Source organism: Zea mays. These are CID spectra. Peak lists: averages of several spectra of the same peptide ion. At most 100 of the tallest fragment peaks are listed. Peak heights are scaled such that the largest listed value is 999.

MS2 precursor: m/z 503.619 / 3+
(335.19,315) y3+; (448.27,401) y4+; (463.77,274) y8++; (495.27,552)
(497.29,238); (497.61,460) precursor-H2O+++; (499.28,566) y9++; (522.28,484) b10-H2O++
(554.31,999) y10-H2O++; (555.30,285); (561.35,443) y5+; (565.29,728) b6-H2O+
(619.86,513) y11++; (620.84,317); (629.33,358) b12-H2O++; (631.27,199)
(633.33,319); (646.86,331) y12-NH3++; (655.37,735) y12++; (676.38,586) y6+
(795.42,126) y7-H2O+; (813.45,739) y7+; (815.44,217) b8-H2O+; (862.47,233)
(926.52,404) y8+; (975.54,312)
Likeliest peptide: QAALQALHDLITSK - confident, 99%
Molecular formula: C66H113N19O21